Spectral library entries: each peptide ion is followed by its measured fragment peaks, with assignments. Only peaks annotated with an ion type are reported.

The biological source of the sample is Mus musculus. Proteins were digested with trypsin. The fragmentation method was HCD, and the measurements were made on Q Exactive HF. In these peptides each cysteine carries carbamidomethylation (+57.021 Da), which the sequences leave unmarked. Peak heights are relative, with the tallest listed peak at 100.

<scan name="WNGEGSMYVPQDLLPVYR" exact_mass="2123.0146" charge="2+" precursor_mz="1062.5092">
<mass>136.075 159.091 175.119 301.111 338.182 470.169 534.301 647.386 760.470 1100.605 1199.679 1200.674 1362.736 1493.772 1637.821 1638.837</mass>
<intensity>4 10 3 3 3 15 17 5 12 100 9 12 16 4 4 6</intensity>
<ion>"immonium Y" "immonium W" "y1" "internal-NGE" "y2" "b4-NH3" "y4" "y5" "y6" "y9" "y10" "y10 isotope" "y11" "y12" "y14" "y14 isotope"</ion>
</scan>
Match confidence: 0.99

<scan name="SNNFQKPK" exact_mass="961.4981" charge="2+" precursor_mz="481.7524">
<mass>120.080 129.102 130.086 147.112 174.086 184.071 185.055 202.081 226.154 244.164 299.097 316.124 372.259 381.216 390.176 429.725 435.197 438.239 446.166 463.190 473.241 500.317 647.385 744.402 761.427 858.444</mass>
<intensity>100 64 11 27 14 10 27 74 22 95 12 15 25 9 13 7 5 11 6 8 16 20 32 16 45 5</intensity>
<ion>"immonium F" "y1-H2O" "y1-NH3" "y1" "a2" "b2-H2O" "b2-NH3" "b2" "y2-H2O" "y2" "b3-NH3" "b3" "y3" "y6^2" "internal-NFQ" "y7-NH3^2" "a4" "y7^2" "b4-NH3" "b4" "p-NH3^2" "y4" "y5" "y6-NH3" "y6" "y7-NH3"</ion>
</scan>
Match confidence: 0.99

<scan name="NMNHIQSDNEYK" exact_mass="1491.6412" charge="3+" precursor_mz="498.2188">
<mass>129.102 130.086 136.075 147.112 218.095 229.063 240.097 310.174 365.191 383.148 421.207 439.216 446.149 480.162 536.232 553.260 567.262 615.770 624.287 668.285 755.318 866.352 883.375 996.460</mass>
<intensity>41 22 100 48 14 8 5 33 5 10 8 6 6 5 4 19 10 7 9 13 38 16 14 14</intensity>
<ion>"y1-H2O" "y1-NH3" "immonium Y" "y1" "a2" "b2-NH3" "b4-H2O^2" "y2" "internal-NHI" "internal-MNH" "y3-H2O" "y3" "internal-SDNE" "b4-NH3" "y4-NH3" "y4" "y9^2" "y10-NH3^2" "y10^2" "y5" "y6" "y7-NH3" "y7" "y8"</ion>
</scan>
Match confidence: 0.99